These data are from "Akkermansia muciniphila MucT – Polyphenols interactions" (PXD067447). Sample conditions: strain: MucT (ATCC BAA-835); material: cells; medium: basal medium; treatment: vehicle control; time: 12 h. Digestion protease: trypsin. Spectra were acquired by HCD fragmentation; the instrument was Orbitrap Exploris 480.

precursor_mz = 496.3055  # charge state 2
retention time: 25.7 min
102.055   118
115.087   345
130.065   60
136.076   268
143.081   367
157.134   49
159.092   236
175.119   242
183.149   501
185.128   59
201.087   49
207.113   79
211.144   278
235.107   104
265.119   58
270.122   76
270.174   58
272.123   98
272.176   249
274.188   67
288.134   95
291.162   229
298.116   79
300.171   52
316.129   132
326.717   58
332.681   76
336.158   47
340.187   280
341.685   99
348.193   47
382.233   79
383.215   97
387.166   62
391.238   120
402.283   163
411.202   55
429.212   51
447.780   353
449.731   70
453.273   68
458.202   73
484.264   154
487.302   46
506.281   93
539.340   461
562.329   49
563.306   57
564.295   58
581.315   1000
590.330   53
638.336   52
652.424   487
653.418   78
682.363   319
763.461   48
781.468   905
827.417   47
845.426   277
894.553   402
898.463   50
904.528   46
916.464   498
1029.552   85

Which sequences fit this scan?
1. PLELHKVR	99%

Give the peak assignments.
102.06: E immonium
175.12: y1
183.15: a2
211.14: b2
270.17: y4++
274.19: y2
326.72: y5++
340.19: b3
382.23: y6-H2O++
391.24: y6++
402.28: y3
447.78: y7++
453.27: b4
487.30: precursor-H2O++
539.34: y4
590.33: b5
652.42: y5
763.46: y6-H2O
781.47: y6
894.55: y7

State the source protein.
Tryptophanase (Amuc_1995, B2UP35), residues 18 to 25.